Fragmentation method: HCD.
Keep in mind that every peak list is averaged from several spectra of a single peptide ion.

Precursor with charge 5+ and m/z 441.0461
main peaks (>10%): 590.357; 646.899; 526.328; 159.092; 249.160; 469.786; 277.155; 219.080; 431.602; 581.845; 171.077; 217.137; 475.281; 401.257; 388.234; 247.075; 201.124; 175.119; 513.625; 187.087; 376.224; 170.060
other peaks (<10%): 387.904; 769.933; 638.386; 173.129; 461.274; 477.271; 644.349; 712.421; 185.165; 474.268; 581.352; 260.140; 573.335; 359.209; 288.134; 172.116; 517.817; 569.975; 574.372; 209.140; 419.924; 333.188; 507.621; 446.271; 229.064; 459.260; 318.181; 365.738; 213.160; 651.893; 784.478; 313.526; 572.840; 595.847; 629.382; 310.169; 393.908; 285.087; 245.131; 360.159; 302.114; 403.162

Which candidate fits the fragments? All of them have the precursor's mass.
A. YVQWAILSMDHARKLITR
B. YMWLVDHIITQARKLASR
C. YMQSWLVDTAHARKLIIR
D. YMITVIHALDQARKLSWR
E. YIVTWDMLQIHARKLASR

E, i.e. YIVTWDMLQIHARKLASR.

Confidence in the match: 99%
Explained peaks:
159.092: W immonium
173.129: int(VT-CO)
175.119: y1
185.165: int(IV-CO)
201.124: int(VT)
213.160: int(IV)
217.137: int(ML-CO)
219.080: int(DM-CO)
245.131: int(ML)
247.075: int(DM)
249.160: a2
260.140: int(TW-CO)
277.155: b2
288.134: int(TW)
302.114: int(WD)
313.526: y8^3
333.188: y3
360.159: int(DML)
365.738: y6^2
376.224: b3
393.908: y10^3
401.257: y7^2
403.162: int(TWD)
431.602: y11^3
446.271: y4
459.260: b4-H2O
461.274: y8-NH3^2
469.786: y8^2
475.281: y12^3
477.271: b4
513.625: y13^3
517.817: y9-NH3^2
526.328: y9^2
574.372: y5
581.352: y10-H2O^2
581.845: y10-NH3^2
590.357: y10^2
638.386: y11-NH3^2
646.899: y11^2
712.421: y12^2
769.933: y13^2
784.478: y7-NH3